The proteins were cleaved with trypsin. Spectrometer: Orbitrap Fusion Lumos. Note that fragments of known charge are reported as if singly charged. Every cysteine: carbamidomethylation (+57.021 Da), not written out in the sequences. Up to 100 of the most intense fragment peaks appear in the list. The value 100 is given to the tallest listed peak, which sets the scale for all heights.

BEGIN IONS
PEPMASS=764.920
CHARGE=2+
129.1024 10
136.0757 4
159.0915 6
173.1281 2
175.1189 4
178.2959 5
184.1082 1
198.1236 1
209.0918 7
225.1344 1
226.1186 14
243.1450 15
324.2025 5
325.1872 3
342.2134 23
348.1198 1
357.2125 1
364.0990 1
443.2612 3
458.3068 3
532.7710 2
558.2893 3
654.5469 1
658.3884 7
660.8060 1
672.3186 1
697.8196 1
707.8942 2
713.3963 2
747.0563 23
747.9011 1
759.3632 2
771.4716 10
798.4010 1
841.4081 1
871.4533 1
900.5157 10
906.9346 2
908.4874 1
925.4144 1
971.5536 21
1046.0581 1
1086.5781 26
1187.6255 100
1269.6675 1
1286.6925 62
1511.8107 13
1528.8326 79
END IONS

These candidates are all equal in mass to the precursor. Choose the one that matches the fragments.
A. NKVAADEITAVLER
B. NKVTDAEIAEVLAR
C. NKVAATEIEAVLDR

Answer: B
The matched b and y ions number 6 for A, 15 for B and 6 for C.

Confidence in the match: 0.99
Assignments: 175.12 (y1), 225.13 (b2-H2O), 226.12 (b2-NH3), 243.15 (b2), 324.20 (b3-H2O), 325.19 (b3-NH3), 342.21 (b3), 443.26 (b4), 458.31 (y4), 558.29 (b5), 658.39 (y6), 707.89 (y13 2+), 771.47 (y7), 871.45 (b8), 900.52 (y8), 971.55 (y9), 1086.58 (y10), 1187.63 (y11), 1269.67 (y12-NH3), 1286.69 (y12), 1528.83 (precursor)